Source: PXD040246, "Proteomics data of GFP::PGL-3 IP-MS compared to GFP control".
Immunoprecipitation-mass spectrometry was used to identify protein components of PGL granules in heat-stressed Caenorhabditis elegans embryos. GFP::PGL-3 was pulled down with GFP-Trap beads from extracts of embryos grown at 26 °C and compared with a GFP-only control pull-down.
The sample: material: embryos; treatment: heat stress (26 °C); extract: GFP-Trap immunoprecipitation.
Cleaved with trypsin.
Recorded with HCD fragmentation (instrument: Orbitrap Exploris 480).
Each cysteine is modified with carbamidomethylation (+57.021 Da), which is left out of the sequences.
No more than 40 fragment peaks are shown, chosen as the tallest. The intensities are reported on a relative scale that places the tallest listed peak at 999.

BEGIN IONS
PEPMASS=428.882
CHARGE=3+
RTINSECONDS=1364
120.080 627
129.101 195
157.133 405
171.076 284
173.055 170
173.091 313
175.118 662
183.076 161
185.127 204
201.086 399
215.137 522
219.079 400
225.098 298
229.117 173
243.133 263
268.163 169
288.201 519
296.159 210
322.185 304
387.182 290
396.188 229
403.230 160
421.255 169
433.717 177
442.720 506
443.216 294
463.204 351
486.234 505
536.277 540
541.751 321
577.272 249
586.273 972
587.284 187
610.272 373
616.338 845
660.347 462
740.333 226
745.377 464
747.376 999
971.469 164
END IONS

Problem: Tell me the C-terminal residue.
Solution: Arginine, symbol R.

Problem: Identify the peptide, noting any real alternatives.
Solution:
* IAESHSGELWR (prob. 0.99)

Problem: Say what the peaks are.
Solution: y6 (747.376) | y10++ (586.273) | y1 (175.118) | y7++ (442.720) | y8++ (486.234) | y5 (660.347) | a2 (157.133) | y9-H2O++ (541.751) | y10-H2O++ (577.272) | b3-H2O (296.159) | b2 (185.127) | y7-H2O++ (433.717) | y8 (971.469)

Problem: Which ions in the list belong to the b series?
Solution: b2.

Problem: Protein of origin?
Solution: Integrin-linked protein kinase homolog pat-4 (pat-4, Q9TZC4), residues 216 to 226.